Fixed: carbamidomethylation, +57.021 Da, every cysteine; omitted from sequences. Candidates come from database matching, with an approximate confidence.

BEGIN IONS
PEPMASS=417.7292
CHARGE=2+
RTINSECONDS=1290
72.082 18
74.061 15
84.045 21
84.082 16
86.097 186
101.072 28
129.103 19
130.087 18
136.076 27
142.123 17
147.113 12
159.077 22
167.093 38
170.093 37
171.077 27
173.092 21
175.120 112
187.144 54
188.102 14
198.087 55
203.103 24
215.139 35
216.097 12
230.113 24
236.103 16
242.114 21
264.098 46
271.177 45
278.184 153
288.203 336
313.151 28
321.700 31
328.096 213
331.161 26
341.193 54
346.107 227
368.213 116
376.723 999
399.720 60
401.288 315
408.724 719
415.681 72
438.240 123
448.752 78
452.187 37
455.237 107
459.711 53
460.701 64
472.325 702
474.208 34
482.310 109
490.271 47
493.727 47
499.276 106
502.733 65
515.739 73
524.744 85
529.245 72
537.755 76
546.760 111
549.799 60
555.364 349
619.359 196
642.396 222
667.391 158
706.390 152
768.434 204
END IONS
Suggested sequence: QSM(+15.99)AIIR
Confidence: 99%
Alternative assignments: nothing close
Modifications: oxidation on M3 | Molecular formula: C34H63N11O11S | Monoisotopic mass: 833.4429 Da | Explained intensity: 49% | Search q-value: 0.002 | Protein match: Glutathione S-transferase class-mu 26 kDa isozyme (P08515) | Protein positions: 67-73 | Measured neutral mass: 833.444 Da
Ion assignments: 408.724 prec-H2O++; 472.325 y4+; 555.364 y5-CH4SO+; 288.203 y2+; 401.288 y3+; 346.107 b3-NH3+; 642.396 y6-CH4SO+; 619.359 y5+; 86.097 imm. L/I; 706.390 y6+; 175.120 y1+; 529.245 b5-H2O+; 198.087 b2-H2O+; 271.177 y2-NH3+; 101.072 a1+; 84.045 imm. Q-NH3; 188.102 a2+; 216.097 b2+

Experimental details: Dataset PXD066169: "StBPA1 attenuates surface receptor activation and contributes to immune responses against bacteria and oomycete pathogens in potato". Biological source: Solanum tuberosum. Experimental condition: material: recombinant protein (GST-StBPA) in vitro kinase reaction; treatment: MBP-StBAK1 kinase domain. Digestion enzyme: trypsin. Instrument used: Q Exactive.